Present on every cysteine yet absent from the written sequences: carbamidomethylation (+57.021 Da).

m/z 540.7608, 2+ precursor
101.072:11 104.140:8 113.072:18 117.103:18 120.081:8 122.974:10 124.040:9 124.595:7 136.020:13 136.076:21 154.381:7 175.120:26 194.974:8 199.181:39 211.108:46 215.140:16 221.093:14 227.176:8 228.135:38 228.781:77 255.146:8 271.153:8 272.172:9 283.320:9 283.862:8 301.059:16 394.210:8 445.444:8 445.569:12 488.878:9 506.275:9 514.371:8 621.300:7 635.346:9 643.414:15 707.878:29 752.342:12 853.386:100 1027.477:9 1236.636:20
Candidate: VQTMDFSPR (0.99)
Modifications: none
Molecular formula: C46H73N13O15S
Calculated monoisotopic mass: 1079.5070 Da
Mass error: +0.1 ppm
Cleavages seen: 6 of 8
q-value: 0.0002
Species: Mus musculus
Observed mass: 1079.507 Da
Labelled peaks: 101.072 immonium Q, 120.081 immonium F, 175.120 y1, 211.108 b2-NH3, 228.135 b2, 255.146 y2-NH3, 272.172 y2, 506.275 y4, 621.300 y5, 752.342 y6, 853.386 y7

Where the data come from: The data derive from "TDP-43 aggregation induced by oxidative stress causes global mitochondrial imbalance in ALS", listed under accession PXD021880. Derived from Mus musculus. The protein sample was treated with trypsin for digestion. Source instrument: Q Exactive HF. Fragment peaks have been charge-reduced to 1+ wherever their charge could be determined.